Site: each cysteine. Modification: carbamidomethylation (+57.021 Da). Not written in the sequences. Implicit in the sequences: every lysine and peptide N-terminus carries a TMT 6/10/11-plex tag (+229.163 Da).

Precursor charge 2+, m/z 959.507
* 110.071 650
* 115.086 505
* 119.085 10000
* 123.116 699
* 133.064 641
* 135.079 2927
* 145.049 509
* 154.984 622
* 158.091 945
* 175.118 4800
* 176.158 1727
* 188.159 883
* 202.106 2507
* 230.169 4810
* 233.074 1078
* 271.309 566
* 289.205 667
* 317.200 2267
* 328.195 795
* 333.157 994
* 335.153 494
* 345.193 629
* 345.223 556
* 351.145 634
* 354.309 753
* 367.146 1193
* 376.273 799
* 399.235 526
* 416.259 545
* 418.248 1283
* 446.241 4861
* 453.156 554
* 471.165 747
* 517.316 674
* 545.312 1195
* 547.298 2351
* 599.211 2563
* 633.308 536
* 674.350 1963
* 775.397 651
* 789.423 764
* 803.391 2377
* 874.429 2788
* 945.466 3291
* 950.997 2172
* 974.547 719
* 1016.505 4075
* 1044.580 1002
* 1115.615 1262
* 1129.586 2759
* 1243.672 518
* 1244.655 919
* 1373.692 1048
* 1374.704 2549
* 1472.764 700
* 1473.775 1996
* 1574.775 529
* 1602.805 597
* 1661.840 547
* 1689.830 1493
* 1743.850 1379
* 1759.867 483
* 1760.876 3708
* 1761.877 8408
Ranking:
1. SEVEEAAALLEMAGIR	secure
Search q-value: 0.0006
Neutral mass: 1916.999 Da
Order taken from the database: L10-E11, G14-I15
Matched peaks: 175.118 (y1+), 345.223 (y3+), 416.259 (y4+), 547.298 (y5+), 789.423 (y7+), 1044.580 (y10+), 1115.615 (y11+), 1244.655 (y12+), 1373.692 (y13+), 1472.764 (y14+), 317.200 (b1+), 446.241 (b2+), 545.312 (b3+), 674.350 (b4+), 803.391 (b5+), 874.429 (b6+), 945.466 (b7+), 1016.505 (b8+), 1129.586 (b9+), 158.091 (y1-NH3+), 328.195 (y3-NH3+), 399.235 (y4-NH3+), 289.205 (a1+), 418.248 (a2+), 517.316 (a3+), 775.397 (a5+), 950.997 (precursor-NH3++), 230.169 (cleaved tag)

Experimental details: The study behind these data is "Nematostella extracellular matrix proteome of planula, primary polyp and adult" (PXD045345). The sample analysed here came from Nematostella vectensis. Recorded for this sample: material: decellularized mesoglea (extracellular matrix). Protease for the digest: trypsin. Measurements were performed with Q Exactive as the instrument.